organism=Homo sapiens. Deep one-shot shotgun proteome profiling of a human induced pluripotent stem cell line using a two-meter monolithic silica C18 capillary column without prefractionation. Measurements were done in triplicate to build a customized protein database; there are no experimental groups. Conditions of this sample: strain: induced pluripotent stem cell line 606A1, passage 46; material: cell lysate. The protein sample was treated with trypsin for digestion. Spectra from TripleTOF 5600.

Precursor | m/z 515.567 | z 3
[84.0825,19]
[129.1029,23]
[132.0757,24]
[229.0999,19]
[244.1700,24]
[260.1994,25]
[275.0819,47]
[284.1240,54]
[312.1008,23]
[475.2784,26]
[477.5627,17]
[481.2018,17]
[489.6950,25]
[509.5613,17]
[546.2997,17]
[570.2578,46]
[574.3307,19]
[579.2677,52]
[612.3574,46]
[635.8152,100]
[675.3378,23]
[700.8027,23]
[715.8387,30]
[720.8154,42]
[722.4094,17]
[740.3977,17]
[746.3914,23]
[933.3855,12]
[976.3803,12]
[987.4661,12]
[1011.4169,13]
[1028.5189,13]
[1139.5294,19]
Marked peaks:
y2 +LK	260.1994
y4 +SQ	475.2784
y5 +H	612.3574
y6 +Q	740.3977
y9++ +EC(cam)Q	579.2677
y10++ +L	635.8152
y11++ +C(cam)	715.8387
b2 +NC(cam)	275.0819
y1-H2O	129.1029
y9-H2O	1139.5294
y9-H2O++	570.2578
p-H2O+++	509.5613
immonium K-NH3	84.0825
ID: NC(cam)LEC(cam)QQHSQLK - confident, 99%
Molecular formula: C61H101N21O22S2
Calculated monoisotopic mass: 1543.6871 Da
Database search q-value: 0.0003
Species: Homo sapiens